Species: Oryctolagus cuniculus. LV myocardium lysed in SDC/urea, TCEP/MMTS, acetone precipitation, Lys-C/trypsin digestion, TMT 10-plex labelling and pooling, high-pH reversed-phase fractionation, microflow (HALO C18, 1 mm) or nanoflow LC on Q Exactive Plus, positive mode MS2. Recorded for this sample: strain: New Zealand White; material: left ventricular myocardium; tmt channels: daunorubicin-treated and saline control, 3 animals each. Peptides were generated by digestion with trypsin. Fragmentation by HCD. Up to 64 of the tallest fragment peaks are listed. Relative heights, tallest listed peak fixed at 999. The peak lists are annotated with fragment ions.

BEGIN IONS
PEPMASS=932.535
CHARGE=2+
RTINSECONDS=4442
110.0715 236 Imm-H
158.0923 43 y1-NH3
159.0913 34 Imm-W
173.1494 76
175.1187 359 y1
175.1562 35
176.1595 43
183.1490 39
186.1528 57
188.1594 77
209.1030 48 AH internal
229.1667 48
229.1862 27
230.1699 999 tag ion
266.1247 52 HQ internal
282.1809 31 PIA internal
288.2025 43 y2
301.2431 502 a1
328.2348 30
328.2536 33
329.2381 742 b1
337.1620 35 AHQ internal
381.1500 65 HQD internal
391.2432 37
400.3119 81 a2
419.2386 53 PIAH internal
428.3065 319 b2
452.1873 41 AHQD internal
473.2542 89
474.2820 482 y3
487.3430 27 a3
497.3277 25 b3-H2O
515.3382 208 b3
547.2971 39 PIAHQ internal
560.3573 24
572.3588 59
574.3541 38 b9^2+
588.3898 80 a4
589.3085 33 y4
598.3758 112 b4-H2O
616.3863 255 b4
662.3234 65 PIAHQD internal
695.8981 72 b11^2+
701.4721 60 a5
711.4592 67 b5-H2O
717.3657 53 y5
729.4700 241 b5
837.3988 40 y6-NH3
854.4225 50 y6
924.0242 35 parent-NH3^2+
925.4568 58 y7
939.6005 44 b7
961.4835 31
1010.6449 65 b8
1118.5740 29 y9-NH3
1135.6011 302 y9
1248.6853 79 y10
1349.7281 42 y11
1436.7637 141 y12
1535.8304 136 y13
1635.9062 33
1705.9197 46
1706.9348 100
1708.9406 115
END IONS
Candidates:
1) [TMT6plex]-VVSTLPIAHQDWLR: 99%
Modifications: a TMT 6/10/11-plex tag on the N-terminus | Share of listed intensity explained: 87% | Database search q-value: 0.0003 | Protein: Immunoglobulin heavy constant mu (IGHM, G1THZ6) | Organism: Oryctolagus cuniculus | Neutral mass: 1863.055 Da | Order taken from the database: P6-I7